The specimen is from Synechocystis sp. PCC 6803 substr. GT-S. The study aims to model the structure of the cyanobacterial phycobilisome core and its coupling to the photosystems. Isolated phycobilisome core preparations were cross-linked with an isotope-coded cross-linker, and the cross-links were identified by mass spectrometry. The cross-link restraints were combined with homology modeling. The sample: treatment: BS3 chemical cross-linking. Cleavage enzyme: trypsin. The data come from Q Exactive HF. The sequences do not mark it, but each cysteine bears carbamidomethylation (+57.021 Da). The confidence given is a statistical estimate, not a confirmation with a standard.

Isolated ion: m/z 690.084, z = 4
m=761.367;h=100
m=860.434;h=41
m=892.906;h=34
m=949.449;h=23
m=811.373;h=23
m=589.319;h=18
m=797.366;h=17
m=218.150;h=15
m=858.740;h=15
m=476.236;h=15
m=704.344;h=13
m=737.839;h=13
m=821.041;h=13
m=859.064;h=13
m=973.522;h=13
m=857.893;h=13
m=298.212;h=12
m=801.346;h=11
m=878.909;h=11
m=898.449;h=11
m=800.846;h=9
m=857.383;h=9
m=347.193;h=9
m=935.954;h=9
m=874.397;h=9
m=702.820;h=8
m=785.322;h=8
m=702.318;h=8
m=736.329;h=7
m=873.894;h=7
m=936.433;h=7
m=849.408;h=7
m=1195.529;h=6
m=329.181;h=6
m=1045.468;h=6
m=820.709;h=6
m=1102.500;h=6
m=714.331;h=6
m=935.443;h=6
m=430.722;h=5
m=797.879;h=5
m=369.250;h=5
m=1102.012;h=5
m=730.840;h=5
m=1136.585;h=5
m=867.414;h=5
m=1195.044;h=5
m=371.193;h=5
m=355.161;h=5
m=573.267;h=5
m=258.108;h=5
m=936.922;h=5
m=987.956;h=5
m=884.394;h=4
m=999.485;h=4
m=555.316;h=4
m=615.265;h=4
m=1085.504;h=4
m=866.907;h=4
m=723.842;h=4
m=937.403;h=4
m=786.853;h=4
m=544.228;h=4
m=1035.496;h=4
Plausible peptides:
#1 AILAGELDDLPEQAFYLVGDIEEAK + a calcium ion in place of two protons (+37.947 Da) (site open) | 90%
Protein's organism: Synechocystis sp. | Measured neutral mass: 2756.307 Da
Assigned peaks: 218.15 [y2], 258.11 [int. AGE], 298.21 [b3], 329.18 [y3-H2O], 347.19 [y3], 369.25 [b4], 371.19 [int. LAGE], 430.72 [y8++], 476.24 [y4], 555.32 [b6], 589.32 [y5], 704.34 [y6], 761.37 [y7], 860.43 [y8], 873.89 [y15++], 874.40 [y15++ 13C], 898.45 [b9], 973.52 [y9], 987.96 [y17++], 1045.47 [y18++], 1102.01 [y19++], 1136.59 [y10], 1195.04 [y21++]